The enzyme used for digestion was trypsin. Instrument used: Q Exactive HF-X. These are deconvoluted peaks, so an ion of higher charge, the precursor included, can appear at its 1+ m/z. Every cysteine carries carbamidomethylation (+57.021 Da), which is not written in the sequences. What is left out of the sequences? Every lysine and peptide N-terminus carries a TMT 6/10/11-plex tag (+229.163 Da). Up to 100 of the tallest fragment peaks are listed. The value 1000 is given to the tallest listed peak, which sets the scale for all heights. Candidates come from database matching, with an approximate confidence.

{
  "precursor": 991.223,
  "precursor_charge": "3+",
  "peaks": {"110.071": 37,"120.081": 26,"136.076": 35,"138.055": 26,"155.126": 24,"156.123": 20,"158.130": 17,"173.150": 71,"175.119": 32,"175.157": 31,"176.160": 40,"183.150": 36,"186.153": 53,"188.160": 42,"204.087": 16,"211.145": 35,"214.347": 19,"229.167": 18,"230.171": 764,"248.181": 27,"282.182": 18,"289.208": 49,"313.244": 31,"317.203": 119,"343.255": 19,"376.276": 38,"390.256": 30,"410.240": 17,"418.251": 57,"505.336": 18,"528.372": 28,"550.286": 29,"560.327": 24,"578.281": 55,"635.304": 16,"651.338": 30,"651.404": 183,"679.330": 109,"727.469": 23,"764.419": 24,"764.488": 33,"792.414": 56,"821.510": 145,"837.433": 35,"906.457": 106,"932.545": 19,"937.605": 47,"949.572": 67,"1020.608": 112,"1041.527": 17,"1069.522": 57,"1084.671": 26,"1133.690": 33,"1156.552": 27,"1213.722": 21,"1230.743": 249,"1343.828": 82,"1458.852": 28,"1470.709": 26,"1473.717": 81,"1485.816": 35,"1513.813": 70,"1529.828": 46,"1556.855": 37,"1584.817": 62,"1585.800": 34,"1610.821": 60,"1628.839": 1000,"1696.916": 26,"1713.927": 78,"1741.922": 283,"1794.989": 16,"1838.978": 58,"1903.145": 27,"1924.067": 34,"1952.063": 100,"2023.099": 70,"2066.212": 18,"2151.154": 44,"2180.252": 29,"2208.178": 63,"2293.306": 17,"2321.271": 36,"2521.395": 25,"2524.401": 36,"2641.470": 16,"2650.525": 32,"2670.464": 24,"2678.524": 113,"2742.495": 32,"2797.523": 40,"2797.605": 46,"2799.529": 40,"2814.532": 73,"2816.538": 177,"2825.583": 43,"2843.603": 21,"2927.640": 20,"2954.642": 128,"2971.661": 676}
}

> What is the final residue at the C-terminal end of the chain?
It is glutamine (Q).

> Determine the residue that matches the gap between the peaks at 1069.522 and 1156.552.
The gap is 87.030, which matches serine (S), residue mass 87.032.

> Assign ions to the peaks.
y3 651.40
y4 764.49
y5 821.51
y6 949.57
y7 1020.61
y8 1133.69
y9 1230.74
y10 1343.83
y11 1458.85
y13 1903.15
y14 2066.21
y15 2180.25
b1 317.20
b2 418.25
b3 578.28
b4 679.33
b5 792.41
b6 906.46
b7 1069.52
b8 1156.55
b9 1513.81
b10 1628.84
b11 1741.92
b12 1838.98
b13 1952.06
b14 2023.10
b15 2151.15
b16 2208.18
b17 2321.27
b18 2678.52
b19 2825.58
y6-NH3 932.55
y9-NH3 1213.72
b10-H2O 1610.82
a1 289.21
a2 390.26
a3 550.29
a4 651.34
a5 764.42
a7 1041.53
a9 1485.82
a11 1713.93
a13 1924.07
a18 2650.53
a19 2797.61
prec 2971.66
int. LP-CO 183.15
int. LP 211.15
int. PLA 282.18
int. PLAQ 410.24
int. KF 505.34
int. GIK 528.37
int. SKD 560.33
imm F 120.08
imm Y 136.08
cleaved tag 230.17

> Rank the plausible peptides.
STCTINYSKDLPLAQGIKFQ (prob. 99%)

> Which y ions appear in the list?
y3, y4, y5, y6, y7, y8, y9, y10, y11, y13, y14 and y15.